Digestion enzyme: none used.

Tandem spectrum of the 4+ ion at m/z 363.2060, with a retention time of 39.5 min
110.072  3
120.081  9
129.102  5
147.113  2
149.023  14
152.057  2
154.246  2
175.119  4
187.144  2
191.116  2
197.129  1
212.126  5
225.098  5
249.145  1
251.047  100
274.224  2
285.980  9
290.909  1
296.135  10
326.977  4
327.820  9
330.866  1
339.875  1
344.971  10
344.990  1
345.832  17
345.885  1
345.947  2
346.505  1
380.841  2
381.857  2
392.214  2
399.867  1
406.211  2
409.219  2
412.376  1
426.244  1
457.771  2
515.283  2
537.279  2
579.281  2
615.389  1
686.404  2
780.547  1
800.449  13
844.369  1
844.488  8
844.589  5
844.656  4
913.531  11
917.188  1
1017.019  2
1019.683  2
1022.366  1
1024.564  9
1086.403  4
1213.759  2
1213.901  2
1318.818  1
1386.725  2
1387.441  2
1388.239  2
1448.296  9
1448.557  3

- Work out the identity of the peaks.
  175.12 y1 +R, 686.40 y5, 800.45 y6 +N, 913.53 y7 +L, 225.10 b2 +SH, 296.14 b3 +A, 409.22 b4 +L, 537.28 b5 +Q, 392.21 y6-NH3²⁺, 1024.56 y8-NH3, 110.07 immonium H

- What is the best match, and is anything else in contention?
  SHALQLNNRQIR
Certainty: 99%